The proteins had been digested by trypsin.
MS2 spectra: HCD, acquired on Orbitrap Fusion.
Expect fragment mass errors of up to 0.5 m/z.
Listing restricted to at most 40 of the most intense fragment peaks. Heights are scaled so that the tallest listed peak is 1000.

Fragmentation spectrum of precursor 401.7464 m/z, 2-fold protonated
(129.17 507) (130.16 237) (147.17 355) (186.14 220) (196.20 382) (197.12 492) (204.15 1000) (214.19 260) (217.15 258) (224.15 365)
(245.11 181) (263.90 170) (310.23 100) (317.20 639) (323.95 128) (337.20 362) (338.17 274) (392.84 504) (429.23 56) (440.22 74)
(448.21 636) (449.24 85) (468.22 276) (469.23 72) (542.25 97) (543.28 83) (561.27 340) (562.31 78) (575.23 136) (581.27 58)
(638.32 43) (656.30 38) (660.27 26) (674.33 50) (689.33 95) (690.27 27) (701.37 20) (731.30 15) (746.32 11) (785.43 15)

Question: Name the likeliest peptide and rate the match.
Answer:
  QLIMLGK	99%

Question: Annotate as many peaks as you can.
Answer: y1 = 147.17 | y2 = 204.15 | y3 = 317.20 | y4 = 448.21 | y5 = 561.27 | y6 = 674.33 | b6 = 656.30 | y1-H2O = 129.17 | y2-H2O = 186.14 | b2-H2O = 224.15 | b3-H2O = 337.20 | b4-H2O = 468.22 | b5-H2O = 581.27 | b6-H2O = 638.32 | a2 = 214.19 | prec-H2O 2+ = 392.84 | y4 iso1 = 449.24 | y5 iso1 = 562.31

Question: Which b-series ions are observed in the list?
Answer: b6.

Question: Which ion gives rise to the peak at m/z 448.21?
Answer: The m/z 448.21 peak is y4, meaning the last 4 residues (MLGK), charge 1+.

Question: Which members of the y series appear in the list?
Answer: y1, y2, y3, y4, y5 and y6.